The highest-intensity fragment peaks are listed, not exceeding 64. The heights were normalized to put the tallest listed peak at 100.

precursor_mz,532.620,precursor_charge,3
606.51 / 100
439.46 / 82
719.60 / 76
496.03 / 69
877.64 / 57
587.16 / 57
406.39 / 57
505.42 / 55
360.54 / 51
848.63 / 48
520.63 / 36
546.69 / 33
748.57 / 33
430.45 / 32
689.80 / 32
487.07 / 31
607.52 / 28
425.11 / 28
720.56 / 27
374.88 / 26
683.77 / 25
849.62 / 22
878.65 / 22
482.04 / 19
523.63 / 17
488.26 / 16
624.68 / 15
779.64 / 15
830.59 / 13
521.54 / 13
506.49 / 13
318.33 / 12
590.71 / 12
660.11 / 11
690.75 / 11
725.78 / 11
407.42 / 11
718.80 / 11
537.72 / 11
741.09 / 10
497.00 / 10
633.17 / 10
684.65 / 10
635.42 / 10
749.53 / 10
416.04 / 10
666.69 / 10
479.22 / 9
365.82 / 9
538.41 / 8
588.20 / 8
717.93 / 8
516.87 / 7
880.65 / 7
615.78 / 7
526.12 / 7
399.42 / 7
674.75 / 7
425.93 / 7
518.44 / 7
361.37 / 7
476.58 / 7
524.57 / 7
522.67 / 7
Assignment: VDHSVPIEITVGAMK - secure, 99%
Mods: none | Elemental formula: C70H118N18O22S | Monoisotopic mass: 1594.8389 Da | Bond coverage: 10 of 14 | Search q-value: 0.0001 | Neutral mass: 1594.838 Da | Order not shown by the fragments: V1-V5
Fragment matches: 406.39 -> y4; 505.42 -> y5 +V; 606.51 -> y6 +T; 719.60 -> y7 +I; 360.54 -> y7 2+; 848.63 -> y8 +E; 425.11 -> y8 2+; 538.41 -> b5; 635.42 -> b6 +P; 318.33 -> b6 2+; 748.57 -> b7 +I; 374.88 -> b7 2+; 877.64 -> b8 +E; 496.03 -> b9 2+ +I; 546.69 -> b10 2+ +T; 624.68 -> b12 2+ +VG; 660.11 -> b13 2+ +A; 725.78 -> b14 2+ +M; 365.82 -> b7-H2O 2+; 487.07 -> b9-H2O 2+; 587.16 -> b11-H2O 2+; 439.46 -> b8 2+ or b4; 407.42 -> y4 isotope; 506.49 -> y5 isotope; 607.52 -> y6 isotope; 720.56 -> y7 isotope; 749.53 -> b7 isotope; 849.62 -> y8 isotope; 878.65 -> b8 isotope

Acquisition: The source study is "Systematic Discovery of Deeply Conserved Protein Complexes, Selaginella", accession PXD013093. Organism of origin: Selaginella moellendorffii. Recorded for this sample: run type: fraction series; material: green tissue; extract: native protein extract, size exclusion chromatography; fraction: SEC fraction 26. Peptides were produced with trypsin as the protease. Spectra were acquired on Orbitrap Fusion Lumos. Fragment tolerance: 0.5 m/z.